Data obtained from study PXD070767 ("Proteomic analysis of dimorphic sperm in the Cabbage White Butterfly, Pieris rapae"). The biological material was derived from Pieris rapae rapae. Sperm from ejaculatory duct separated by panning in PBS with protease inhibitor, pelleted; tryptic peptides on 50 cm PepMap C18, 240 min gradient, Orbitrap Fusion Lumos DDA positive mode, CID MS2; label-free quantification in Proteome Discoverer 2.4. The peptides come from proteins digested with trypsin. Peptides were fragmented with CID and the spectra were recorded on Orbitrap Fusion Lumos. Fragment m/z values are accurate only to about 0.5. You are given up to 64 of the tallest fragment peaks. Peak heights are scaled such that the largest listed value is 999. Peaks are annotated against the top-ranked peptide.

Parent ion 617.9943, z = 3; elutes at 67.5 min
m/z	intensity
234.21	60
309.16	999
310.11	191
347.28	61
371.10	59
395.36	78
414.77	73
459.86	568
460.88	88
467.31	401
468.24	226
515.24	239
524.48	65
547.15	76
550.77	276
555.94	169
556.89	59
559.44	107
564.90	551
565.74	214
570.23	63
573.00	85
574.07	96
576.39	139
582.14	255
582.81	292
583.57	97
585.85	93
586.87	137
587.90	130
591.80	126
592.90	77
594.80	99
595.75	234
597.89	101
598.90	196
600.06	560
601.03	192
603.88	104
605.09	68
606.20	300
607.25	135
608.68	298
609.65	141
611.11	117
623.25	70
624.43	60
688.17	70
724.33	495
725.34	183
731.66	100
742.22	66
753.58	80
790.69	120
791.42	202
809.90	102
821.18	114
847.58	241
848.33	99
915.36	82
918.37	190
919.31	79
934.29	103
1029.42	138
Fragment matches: 234.21 y2, 347.28 y3, 371.10 b4, 515.24 b10++, 555.94 y10++ or b11-H2O++, 564.90 b11++, 623.25 y5, 724.33 y6, 725.34 y6 isotope, 742.22 b7, 753.58 b14++, 809.90 b15++, 847.58 y15++, 1029.42 b10
Best candidate: ASIVKNEGDDVTYLLSK [near certain]
Chemical formula: C81H134N20O29
Monoisotopic mass: 1850.9626 Da
Share of listed intensity explained: 22%
Bonds covered: 8 of 16
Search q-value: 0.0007